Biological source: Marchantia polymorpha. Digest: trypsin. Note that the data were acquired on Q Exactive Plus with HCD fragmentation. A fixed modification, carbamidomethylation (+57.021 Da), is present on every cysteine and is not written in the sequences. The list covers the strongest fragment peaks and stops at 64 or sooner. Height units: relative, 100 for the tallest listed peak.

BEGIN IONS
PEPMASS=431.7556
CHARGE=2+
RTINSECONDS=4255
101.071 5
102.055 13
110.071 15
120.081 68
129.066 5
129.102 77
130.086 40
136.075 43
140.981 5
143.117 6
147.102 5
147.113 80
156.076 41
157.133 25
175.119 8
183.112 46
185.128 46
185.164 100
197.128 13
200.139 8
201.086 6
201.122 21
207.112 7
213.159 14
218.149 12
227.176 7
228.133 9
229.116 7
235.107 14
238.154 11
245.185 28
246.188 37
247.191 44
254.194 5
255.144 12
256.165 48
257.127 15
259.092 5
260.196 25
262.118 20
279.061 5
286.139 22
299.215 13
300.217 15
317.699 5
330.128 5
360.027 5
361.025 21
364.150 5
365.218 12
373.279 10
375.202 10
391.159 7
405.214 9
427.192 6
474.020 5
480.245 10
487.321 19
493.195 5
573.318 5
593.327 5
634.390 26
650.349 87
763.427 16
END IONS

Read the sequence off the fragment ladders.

The precursor sits at m/z 431.7556 with charge 2+, so the neutral mass is 861.497 Da.

y series, C-terminal end first, starting from the mass of water plus a proton (19.018):
y1 147.113: +128.095 = K
y2 218.149: +71.036 = A
y3 365.218: +147.069 = F
y4 480.245: +115.027 = D
y5 593.327: +113.082 = L/I
y6 650.349: +57.022 = G
y7 763.427: +113.078 = L/I
What is left from the last y ion to MH+: 99.08 = V

VIGLDFAK is the matched peptide, and its calculated mass is 861.496 Da. The ladders do not distinguish L from I.

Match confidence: secure, 99%
Assigned peaks: 147.113: y1+; 218.149: y2+; 365.218: y3+; 480.245: y4+; 593.327: y5+; 650.349: y6+; 763.427: y7+; 213.159: b2+; 129.102: y1-H2O+; 130.086: y1-NH3+; 200.139: y2-H2O+; 201.122: y2-NH3+; 185.164: a2+; 286.139: GLD internal; 120.081: imm. F